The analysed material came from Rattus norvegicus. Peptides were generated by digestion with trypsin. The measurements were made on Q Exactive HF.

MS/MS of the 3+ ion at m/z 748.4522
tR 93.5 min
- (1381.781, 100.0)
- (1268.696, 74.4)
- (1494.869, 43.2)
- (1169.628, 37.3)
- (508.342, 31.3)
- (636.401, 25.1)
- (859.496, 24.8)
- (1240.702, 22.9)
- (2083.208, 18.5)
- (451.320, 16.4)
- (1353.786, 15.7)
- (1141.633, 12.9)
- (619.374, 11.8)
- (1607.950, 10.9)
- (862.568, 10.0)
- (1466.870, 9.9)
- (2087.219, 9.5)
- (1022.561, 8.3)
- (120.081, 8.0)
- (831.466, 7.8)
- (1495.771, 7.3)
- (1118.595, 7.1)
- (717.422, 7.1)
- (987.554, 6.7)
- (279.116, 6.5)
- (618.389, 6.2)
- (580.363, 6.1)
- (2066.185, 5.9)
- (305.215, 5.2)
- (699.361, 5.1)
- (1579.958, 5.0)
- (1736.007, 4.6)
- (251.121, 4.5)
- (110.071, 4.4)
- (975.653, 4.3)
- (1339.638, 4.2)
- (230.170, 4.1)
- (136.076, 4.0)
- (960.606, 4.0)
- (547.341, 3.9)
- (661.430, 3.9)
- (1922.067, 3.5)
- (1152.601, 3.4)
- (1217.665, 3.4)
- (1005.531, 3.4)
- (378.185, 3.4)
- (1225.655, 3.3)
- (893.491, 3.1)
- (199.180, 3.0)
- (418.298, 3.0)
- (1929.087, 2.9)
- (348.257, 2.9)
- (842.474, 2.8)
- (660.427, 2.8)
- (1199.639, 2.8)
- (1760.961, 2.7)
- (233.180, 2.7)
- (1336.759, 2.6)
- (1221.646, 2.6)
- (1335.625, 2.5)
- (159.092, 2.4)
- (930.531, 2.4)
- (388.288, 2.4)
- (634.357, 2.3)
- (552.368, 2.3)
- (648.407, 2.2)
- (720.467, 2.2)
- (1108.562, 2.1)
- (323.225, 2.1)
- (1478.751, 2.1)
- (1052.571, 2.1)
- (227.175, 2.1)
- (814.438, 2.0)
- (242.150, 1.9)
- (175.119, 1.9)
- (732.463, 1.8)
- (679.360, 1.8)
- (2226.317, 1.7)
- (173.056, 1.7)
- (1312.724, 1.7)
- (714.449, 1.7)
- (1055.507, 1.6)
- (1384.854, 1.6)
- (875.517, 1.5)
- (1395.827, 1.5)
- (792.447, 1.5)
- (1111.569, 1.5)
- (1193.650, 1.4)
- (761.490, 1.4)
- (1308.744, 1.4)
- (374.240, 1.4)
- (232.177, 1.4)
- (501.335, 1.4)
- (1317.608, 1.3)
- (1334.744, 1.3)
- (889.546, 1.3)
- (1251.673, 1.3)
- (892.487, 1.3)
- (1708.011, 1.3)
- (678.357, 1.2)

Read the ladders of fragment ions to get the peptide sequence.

Precursor m/z = 748.4522, charge = 3+, neutral mass = 2242.335 Da.

Take water plus a proton (19.018) as the start and read the y series from the C-terminus:
y1 451.320: +432.302 = K(+304.21)
y2 508.342: +57.022 = G
y3 636.401: +128.059 = Q
y5 862.568: +226.167 = maybe L/I + L/I
y6 975.653: +113.085 = L/I
y? 1384.854: +409.201 = a stretch that the mass alone does not identify
Remainder from the last y ion to MH+: 858.49 = a stretch that the mass alone does not identify

From the N-terminus, the b series, with one proton (1.007) as its origin:
b? 859.496: +858.489 = a stretch that the mass alone does not identify
b? 1022.561: +163.065 = Y
b? 1169.628: +147.067 = F
b? 1268.696: +99.068 = V
b? 1381.781: +113.085 = L/I
b? 1494.869: +113.088 = L/I
b? 1607.950: +113.081 = L/I
b? 1736.007: +128.057 = Q
Step from the last b ion to MH+ less water: 489.32 = a gap that may be G + K(+304.21) (this step gives no order)

That gives {858.489}YFVLLLQGK[TMTpro]; these steps do not settle the rest. Read L as L or I.

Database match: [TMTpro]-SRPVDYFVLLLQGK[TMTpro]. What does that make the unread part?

Gap 858.489 -> [TMTpro]-SRPVD (858.488)
Whole peptide: calculated 2242.333 Da, measured 2242.335.

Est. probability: 99%
Matched peaks:
- b9, 1381.781
- b8, 1268.696
- b10, 1494.869
- b7, 1169.628
- y2, 508.342
- y3, 636.401
- b5, 859.496
- a8, 1240.702
- y1, 451.320
- a9, 1353.786
- a7, 1141.633
- y3-NH3, 619.374
- b11, 1607.950
- y5, 862.568
- a10, 1466.870
- b6, 1022.561
- Imm-F, 120.081
- y3-H2O, 618.389
- intact tag, 305.215
- a11, 1579.958
- b12, 1736.007
- y6, 975.653
- Imm-Y, 136.076
- b7-NH3, 1152.601
- b6-NH3, 1005.531
- int LL-CO, 199.180
- b5-NH3, 842.474
- int LL, 227.175
- int LQ, 242.150
- y4-NH3, 732.463
- y9, 1384.854
- b8-NH3, 1251.673
- a12, 1708.011